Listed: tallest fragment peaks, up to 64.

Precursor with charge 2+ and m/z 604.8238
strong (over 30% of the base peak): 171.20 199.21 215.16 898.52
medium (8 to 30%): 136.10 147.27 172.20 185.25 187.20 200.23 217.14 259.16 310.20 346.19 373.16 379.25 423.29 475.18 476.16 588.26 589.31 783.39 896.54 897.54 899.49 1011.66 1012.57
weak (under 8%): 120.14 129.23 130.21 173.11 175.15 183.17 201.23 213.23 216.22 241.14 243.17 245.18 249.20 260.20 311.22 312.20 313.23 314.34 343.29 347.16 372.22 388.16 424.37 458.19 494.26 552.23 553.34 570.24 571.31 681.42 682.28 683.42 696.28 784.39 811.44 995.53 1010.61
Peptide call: VVISEEELYK
Confidence: very strong
Other contenders: -
Precursor error: -0.5 ppm; Matched intensity: 33%; Backbone bonds with an ion: 7 of 9; From protein: Translocation protein SEC62 (410916, A0A7M7GX04)
Marked peaks:
y1 +K	147.27
y2 +Y	310.20
y3 +L	423.29
y4 +E	552.23
y5 +E	681.42
y7 +SE	897.54
y8 +I	1010.61
b2 +VV	199.21
y1-H2O	129.23
a2	171.20
imm Y	136.10

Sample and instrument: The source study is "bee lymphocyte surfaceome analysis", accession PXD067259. Sampled organism(s): Apis mellifera. Hemolymph hemocytes pelleted, washed with EDTA-DPBS or EDTA-ABC, cell-surface shaving with trypsin 1 h at 37°C, supernatant further digested 16 h, Omix tip cleanup; nano LC (uPAC column) on Orbitrap Exploris 240, 60 min DDA shotgun. Experimental condition: material: hemocytes; extract: cell-surface tryptic shaving peptides. Protein cleavage by trypsin. The measurements used Orbitrap Exploris 240 as the mass spectrometer and HCD for fragmentation. Expect fragment mass errors of up to 0.5 m/z.